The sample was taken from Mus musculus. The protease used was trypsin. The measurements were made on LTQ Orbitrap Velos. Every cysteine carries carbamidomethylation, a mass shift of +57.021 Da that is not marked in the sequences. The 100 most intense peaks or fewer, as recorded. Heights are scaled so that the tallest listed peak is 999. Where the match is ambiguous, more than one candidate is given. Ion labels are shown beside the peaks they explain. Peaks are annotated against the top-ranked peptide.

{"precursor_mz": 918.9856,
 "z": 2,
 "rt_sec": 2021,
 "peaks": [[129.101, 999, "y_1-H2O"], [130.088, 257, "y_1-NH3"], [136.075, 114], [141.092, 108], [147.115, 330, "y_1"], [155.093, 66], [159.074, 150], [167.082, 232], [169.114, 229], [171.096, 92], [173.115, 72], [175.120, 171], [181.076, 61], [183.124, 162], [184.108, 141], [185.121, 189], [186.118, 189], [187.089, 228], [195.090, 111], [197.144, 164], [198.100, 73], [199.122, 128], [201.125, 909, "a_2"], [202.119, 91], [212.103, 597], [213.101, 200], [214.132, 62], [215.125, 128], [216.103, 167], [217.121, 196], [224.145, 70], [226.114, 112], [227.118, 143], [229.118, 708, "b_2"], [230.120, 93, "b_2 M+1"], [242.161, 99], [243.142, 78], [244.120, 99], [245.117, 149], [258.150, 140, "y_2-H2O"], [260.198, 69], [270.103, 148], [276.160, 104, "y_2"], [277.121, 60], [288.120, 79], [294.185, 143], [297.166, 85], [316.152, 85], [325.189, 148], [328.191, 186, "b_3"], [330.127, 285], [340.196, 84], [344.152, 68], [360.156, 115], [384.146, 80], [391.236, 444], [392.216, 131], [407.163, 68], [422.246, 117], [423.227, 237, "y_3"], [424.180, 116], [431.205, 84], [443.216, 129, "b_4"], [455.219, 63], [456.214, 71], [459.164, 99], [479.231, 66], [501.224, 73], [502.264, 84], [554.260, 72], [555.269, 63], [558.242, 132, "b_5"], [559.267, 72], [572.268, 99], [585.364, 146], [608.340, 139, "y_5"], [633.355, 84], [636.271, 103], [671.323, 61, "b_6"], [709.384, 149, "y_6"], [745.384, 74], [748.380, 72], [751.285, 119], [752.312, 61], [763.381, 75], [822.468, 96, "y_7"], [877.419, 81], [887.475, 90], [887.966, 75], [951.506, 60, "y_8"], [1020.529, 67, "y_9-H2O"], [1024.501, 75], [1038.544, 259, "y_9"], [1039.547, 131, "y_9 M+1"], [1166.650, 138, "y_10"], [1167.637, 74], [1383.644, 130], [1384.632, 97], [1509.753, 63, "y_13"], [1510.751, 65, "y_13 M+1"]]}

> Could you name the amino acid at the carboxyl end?
Lysine, K.

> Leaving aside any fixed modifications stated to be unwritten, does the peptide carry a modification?
No reportable modification.

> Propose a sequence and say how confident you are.
DLVDDLKSELTGKFEK 99%

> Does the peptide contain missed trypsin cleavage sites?
Missed after K7 and K13; count 2.

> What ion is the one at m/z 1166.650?
Assignment for m/z 1166.650: y_10, i.e. the last 10 residues (KSELTGKFEK), charge 1+.

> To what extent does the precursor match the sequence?
Calculated m/z 918.9831 implies an error of +2.7 ppm.